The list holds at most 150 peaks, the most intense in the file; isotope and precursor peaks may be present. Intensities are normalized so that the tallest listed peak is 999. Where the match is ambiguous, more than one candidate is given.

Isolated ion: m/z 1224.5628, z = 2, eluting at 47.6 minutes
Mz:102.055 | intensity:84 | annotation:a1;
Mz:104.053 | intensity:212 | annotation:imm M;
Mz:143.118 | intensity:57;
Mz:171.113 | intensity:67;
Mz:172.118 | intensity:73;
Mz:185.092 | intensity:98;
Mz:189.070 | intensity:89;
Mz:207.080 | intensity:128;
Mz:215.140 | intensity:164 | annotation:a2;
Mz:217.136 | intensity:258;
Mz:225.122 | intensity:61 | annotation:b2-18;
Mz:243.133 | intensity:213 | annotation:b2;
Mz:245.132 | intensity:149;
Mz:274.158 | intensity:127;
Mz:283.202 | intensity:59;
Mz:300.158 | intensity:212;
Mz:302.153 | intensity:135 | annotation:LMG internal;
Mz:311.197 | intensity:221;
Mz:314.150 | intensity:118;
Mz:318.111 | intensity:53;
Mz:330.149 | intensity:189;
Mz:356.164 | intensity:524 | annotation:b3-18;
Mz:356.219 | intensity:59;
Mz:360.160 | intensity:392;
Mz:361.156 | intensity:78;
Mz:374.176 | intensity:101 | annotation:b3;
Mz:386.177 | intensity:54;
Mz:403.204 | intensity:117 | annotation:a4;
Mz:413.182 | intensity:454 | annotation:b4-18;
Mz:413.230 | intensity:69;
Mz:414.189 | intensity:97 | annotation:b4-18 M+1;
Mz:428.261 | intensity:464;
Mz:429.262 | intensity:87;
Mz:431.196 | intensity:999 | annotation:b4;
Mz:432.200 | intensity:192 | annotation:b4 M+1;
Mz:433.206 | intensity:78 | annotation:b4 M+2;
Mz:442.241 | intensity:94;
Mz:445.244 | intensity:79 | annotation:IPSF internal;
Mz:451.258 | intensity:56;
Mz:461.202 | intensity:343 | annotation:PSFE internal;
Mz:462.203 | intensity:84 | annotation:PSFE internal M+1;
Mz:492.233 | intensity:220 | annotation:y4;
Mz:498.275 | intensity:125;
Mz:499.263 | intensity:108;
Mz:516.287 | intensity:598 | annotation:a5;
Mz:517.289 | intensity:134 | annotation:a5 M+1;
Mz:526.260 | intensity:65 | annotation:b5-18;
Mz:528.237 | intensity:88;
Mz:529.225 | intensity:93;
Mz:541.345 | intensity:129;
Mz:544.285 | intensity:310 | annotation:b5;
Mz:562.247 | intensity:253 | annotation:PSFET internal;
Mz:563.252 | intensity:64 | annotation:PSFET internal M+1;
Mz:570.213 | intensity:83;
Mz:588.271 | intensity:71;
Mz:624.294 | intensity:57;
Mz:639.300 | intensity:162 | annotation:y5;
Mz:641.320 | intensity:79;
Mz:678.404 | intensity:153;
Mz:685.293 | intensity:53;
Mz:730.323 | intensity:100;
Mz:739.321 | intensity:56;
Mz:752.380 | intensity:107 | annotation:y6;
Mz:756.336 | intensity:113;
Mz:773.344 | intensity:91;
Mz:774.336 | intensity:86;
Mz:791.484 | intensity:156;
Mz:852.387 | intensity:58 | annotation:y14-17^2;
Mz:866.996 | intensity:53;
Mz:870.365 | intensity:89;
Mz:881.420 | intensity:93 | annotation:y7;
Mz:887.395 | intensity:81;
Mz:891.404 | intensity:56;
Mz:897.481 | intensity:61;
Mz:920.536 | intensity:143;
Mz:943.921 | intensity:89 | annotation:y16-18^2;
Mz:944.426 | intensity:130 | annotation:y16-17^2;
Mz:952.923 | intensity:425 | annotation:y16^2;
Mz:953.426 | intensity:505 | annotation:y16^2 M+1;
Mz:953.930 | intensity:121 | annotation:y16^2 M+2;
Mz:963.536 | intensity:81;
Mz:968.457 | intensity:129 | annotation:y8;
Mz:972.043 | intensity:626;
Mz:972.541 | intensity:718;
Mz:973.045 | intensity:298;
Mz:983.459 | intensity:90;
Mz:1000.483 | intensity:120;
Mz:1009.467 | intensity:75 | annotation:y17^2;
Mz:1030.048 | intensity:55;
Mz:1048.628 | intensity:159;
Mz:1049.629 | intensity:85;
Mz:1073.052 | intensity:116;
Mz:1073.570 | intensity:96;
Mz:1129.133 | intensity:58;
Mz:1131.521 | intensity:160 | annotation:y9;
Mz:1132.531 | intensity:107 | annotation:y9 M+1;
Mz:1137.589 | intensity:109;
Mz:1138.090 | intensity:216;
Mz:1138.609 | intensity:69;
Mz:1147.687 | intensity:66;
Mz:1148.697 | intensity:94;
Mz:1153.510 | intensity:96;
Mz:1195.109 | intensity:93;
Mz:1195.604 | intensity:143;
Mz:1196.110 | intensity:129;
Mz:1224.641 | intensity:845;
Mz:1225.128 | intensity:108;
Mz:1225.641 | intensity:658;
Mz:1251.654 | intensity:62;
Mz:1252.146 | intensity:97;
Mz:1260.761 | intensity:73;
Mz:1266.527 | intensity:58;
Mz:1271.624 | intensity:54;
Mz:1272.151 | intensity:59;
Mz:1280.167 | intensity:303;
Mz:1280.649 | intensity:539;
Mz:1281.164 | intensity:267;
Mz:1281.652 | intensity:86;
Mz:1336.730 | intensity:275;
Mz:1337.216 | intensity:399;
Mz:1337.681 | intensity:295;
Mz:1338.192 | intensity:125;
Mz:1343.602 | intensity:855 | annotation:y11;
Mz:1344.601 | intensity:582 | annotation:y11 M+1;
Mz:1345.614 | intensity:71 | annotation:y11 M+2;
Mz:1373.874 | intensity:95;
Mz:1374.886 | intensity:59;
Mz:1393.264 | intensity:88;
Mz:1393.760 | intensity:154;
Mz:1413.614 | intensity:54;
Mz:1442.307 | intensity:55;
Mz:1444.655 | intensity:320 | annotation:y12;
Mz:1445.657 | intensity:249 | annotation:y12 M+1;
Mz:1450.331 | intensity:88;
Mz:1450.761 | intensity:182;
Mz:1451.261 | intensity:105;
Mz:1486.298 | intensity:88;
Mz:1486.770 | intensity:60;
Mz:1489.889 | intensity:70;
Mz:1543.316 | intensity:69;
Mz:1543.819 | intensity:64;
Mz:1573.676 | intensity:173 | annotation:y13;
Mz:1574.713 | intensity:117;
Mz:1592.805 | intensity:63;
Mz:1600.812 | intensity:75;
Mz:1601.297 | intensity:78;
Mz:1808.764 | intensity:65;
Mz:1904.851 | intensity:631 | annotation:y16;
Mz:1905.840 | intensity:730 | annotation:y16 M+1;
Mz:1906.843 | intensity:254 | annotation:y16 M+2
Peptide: ELMGIPSFETPDYSELFSEEK, 0.99
Modified residues: none
Elemental formula: C110H162N22O39S
Theoretical neutral mass: 2447.1090 Da
Explained intensity: 44%
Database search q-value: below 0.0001
Protein: Butyryl-CoA dehydrogenase (Celly_2543, F0RIL6)
Order not shown by the fragments: E1-L2, P6-F8, P11-D12, S18-K21
Likely interfering peptide: MIDIDNANILGLDESDPNGADDIIVKELHLPVGR (3+), giving 245.132 -> b2 | 360.160 -> b3 | 428.261 -> y4 | 541.345 -> y5 | 588.271 -> b5 | 678.404 -> y6 | 791.484 -> y7 | 887.395 -> b8 | 920.536 -> y8 | 1000.483 -> b9 | 1048.628 -> y9

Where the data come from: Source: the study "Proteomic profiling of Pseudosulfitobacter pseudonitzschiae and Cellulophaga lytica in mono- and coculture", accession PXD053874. The study covers Cellulophaga lytica and Pseudosulfitobacter pseudonitzschiae. Proteolytic enzyme: trypsin. Instrument and fragmentation method: Orbitrap Exploris 480, HCD.